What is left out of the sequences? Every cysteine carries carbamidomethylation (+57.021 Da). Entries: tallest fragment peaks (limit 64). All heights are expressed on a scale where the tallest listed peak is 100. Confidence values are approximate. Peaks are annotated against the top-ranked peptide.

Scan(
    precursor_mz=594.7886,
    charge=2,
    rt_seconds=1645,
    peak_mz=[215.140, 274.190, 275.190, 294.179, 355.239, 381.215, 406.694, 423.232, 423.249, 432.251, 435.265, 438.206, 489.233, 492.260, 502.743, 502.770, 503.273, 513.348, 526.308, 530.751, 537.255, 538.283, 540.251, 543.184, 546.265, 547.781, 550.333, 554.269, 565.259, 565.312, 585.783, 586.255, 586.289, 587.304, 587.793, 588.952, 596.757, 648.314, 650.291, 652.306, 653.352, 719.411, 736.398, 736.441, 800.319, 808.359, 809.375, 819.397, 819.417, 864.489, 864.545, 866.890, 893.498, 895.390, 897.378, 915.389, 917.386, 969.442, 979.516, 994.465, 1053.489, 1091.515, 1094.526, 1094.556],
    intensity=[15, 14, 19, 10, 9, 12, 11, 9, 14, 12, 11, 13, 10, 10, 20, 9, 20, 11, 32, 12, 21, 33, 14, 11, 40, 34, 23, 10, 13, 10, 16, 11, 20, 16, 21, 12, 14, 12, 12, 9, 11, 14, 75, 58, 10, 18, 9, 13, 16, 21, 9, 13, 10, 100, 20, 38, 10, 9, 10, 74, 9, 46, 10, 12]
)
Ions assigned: y2 at 274.19, b3 at 294.18, b4 at 381.22, y10-18(2+) at 537.26, y10(2+) at 546.27, precursor-18(2+) at 585.78, precursor-18(2+) M+1 at 586.29, y5 at 650.29, y7 at 808.36, y8 at 895.39, b9-18 at 897.38, b9 at 915.39, y9 at 994.47, y10 at 1091.52
Hits:
- PPVSGTTCDVR (0.99)
Modified residues: only the fixed ones | Formula: C48H81N15O18S | Cleavages seen: 6 of 10 | Precursor neutral mass: 1187.563 Da | Cleavage: one end was not made by the enzyme

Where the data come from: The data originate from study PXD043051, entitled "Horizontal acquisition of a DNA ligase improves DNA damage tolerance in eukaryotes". This sample is of Adineta vaga origin. Conditions of this sample: material: whole animal soluble protein extract. Proteins were proteolysed with trypsin. Note that the instrument was timsTOF Pro.